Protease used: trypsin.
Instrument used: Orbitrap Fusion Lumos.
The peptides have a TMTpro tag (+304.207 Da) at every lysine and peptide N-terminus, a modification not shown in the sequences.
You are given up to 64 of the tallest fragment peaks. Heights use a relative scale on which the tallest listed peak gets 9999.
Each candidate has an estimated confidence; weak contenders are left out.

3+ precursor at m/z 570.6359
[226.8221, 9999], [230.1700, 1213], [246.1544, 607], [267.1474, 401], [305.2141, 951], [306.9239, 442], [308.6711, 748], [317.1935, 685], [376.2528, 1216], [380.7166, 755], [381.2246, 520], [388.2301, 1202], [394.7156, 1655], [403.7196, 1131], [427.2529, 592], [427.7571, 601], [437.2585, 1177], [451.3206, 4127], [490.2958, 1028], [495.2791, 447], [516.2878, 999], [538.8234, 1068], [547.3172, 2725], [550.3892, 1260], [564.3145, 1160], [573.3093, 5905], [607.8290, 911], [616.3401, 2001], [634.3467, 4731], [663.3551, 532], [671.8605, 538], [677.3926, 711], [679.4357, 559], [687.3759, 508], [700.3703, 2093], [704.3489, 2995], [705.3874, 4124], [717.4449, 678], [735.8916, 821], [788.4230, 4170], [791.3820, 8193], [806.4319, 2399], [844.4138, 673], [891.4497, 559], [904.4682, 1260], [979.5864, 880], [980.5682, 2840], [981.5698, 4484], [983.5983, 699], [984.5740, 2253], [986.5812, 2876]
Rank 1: AGGGSATLSMGQAAAR (0.99)
Modified residues: only the fixed ones
Elemental formula: C63[13C]7H121N21[15N]2O24S
Calculated monoisotopic mass: 1708.8851 Da
Neutral mass: 1708.886 Da
Ions assigned: 791.3820 y(8); 573.3093 y(6); 634.3467 b(5); 788.4230 b(7)-H2O; 705.3874 b(6); 704.3489 y(7); 547.3172 b(4); 806.4319 b(7); 616.3401 b(5)-H2O; 904.4682 y(9); 376.2528 b(1); 388.2301 y(4); 490.2958 b(3); 516.2878 y(5); 305.2141 tag ion; 677.3926 a(6); 317.1935 y(3); 246.1544 y(2); 687.3759 b(6)-H2O